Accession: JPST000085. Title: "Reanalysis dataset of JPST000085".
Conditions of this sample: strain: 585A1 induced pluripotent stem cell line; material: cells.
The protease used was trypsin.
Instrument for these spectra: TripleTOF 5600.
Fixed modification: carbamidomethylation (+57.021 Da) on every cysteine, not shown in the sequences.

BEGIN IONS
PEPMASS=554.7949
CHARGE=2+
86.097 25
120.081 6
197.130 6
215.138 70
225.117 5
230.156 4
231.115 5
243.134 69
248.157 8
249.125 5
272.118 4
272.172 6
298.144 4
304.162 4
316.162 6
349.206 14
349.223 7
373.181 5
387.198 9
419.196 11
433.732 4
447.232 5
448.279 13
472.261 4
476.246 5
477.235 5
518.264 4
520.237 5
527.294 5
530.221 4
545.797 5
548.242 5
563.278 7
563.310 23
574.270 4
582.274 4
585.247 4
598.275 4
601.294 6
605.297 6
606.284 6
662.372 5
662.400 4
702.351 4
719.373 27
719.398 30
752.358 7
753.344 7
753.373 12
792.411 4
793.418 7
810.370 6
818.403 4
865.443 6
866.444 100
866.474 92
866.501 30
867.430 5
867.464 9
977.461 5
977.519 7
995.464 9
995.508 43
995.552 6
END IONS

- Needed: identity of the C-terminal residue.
  Lysine (K)

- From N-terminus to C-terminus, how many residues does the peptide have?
  Residues: 10.

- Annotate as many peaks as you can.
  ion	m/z
y2	248.157
y3	349.206
y4	448.279
y5	563.310
y6	662.372
y7	719.398
y8	866.474
y8++	433.732
y9	995.508
b2	243.134
b4	447.232
a2	215.138
prec-H2O++	545.797
FGVD internal	419.196
imm L/I	86.097
imm F	120.081

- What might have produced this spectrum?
  IEFGVDVTTK (99%)

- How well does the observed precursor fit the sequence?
  -5.4 ppm, based on a calculated m/z of 554.7979.